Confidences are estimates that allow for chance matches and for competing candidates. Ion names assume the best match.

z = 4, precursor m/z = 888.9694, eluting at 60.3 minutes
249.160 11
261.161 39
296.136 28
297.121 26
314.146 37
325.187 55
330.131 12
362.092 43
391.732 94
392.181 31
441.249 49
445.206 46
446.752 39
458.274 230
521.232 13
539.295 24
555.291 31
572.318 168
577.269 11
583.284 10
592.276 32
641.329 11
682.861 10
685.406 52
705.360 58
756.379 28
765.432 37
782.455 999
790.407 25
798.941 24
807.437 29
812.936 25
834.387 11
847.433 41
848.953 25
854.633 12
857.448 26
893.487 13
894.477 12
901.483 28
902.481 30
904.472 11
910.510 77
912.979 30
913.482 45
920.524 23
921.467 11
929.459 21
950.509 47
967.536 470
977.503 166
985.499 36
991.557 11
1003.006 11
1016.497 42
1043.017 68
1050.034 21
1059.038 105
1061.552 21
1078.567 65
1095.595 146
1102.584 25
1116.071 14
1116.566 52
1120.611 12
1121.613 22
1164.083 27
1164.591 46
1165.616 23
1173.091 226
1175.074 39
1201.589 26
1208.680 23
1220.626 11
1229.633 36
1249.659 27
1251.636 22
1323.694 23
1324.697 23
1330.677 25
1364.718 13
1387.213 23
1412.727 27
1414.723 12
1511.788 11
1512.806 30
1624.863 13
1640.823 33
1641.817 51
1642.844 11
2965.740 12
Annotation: 458.27 y4, 572.32 y5, 685.41 y6, 782.46 y7, 391.73 y7++, 910.51 y8, 967.54 y9, 1095.60 y10, 1208.68 y11, 1323.69 y12, 261.16 b2, 577.27 b6, 705.36 b7, 901.48 b9, 1016.50 b10, 1412.73 b14, 1511.79 b15, 1624.86 b16, 812.94 b16++, 912.98 b18++, 977.50 b19++, 1059.04 b20++, 1173.09 b22++, 1229.63 b23++, 441.25 y4-NH3, 555.29 y5-NH3, 765.43 y7-NH3, 893.49 y8-NH3, 446.75 y8-H2O++, 950.51 y9-NH3, 1078.57 y10-NH3, 539.30 y10-H2O++, 641.33 b13-NH3++, 904.47 b18-NH3++, 1050.03 b20-H2O++, 1164.08 b22-H2O++, 1164.59 b22-NH3++, 1220.63 b23-H2O++, 314.15 internal QGQ, 325.19 internal PIN, 330.13 internal AEE, 392.18 internal YLD, 902.48 b9 isotope, 913.48 b18++ isotope, 1324.70 y12 isotope
Peptide matches:
#1 IFN[Deamidated]GSGKPVDKGPNVLAEEYLDIQGQPINPSVR (0.95)
Elemental formula: C158H250N42O51; Precursor mass error: +6.3 ppm; Explained intensity: 77%; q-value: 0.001; Source protein: V-type proton ATPase subunit B (vatB, Q76NU1); Residues: 107-139; Residues whose order the peaks leave open: I1-F2, N3-G6, P8-V9, K11-N14, A17-E18, P30-R33

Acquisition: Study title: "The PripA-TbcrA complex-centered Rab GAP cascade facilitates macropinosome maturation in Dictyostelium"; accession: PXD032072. Organism(s): Dictyostelium discoideum. The digesting enzyme was trypsin. Spectra were acquired by HCD fragmentation; the instrument was Q Exactive.